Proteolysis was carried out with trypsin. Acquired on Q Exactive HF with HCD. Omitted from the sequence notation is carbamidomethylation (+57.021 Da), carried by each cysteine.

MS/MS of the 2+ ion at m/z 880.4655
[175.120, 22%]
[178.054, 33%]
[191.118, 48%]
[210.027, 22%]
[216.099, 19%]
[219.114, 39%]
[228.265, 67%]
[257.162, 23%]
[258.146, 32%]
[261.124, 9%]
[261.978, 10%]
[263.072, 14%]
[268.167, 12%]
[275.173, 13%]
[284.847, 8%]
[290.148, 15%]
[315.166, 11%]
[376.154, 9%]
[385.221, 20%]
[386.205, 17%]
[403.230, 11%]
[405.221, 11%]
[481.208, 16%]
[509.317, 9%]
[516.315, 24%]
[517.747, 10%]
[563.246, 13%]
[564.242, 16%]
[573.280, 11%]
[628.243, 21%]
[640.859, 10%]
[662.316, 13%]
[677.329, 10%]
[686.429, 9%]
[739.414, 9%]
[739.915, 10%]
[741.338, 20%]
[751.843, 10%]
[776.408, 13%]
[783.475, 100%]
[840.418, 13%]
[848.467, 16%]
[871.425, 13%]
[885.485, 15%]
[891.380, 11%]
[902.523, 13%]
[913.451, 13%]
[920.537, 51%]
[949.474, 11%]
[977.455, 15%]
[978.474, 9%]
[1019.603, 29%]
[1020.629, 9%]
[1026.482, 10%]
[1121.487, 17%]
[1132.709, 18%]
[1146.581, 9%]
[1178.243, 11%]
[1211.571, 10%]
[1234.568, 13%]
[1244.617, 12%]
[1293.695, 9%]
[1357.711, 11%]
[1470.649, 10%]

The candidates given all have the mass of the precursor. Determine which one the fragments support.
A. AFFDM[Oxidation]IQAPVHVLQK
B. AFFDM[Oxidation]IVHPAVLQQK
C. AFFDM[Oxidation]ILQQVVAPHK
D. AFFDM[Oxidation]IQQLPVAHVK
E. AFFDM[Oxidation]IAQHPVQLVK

Candidate B: AFFDM[Oxidation]IVHPAVLQQK. Ion types: b and y; matched: 6 for A, 15 for B, 5 for C, 5 for D and 5 for E.

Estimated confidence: 0.99
Peak identities:
y2	275.173
y3	403.230
y4	516.315
y6	686.429
y7	783.475
y8	920.537
y9	1019.603
b2	219.114
b4	481.208
b5	628.243
b6	741.338
b8	977.455
b10++	573.280
b11	1244.617
b12	1357.711
y2-H2O	257.162
y2-NH3	258.146
y3-H2O	385.221
y3-NH3	386.205
b6-CH4SO	677.329
b12-CH4SO	1293.695
a2	191.118
p-CH4SO++	848.467
internal DM[Oxidation]	263.072
internal PAV	268.167
internal DM[Oxidation]I	376.154